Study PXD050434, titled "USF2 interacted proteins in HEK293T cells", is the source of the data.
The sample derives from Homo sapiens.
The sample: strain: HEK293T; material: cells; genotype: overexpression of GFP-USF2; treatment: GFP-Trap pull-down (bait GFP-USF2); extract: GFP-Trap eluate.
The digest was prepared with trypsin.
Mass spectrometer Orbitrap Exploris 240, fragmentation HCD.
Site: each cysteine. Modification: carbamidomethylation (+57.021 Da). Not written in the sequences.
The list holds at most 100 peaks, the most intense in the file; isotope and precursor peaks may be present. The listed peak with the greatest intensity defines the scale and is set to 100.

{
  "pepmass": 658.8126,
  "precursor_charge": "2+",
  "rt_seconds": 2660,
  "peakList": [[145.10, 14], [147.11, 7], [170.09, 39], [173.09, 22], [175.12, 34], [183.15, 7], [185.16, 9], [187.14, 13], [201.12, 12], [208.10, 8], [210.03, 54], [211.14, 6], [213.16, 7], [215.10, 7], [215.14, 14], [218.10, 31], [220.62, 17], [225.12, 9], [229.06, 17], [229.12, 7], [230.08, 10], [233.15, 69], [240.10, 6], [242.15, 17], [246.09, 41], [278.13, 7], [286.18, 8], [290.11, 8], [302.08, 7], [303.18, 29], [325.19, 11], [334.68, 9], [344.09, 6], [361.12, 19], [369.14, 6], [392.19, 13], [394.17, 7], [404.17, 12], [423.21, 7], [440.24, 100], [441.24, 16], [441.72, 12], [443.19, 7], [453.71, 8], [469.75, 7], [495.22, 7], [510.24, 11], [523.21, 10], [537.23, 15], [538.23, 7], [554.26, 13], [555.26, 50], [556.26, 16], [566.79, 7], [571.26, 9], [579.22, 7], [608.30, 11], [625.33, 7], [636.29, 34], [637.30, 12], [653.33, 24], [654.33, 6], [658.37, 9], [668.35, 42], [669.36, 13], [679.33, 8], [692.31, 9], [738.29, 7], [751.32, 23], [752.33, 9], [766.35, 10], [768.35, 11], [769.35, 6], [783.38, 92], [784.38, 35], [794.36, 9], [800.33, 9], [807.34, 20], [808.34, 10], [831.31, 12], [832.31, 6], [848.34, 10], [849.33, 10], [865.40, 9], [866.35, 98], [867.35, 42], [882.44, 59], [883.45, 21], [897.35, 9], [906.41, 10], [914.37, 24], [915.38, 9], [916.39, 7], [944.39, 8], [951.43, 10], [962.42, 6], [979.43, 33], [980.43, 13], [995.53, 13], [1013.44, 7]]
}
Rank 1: NMDPLNDNVATL - 99%
Modified residues: none
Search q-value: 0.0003
Taxon: Homo sapiens
Identified fragments:
215.14 y2-H2O
218.10 a2
229.06 b2-NH3
233.15 y2
246.09 b2
286.18 y3-H2O
344.09 b3-NH3
361.12 b3
571.26 b5
800.33 b7
897.35 b8-NH3
914.37 b8
915.38 b8 M+1
916.39 b8 M+2
1013.44 b9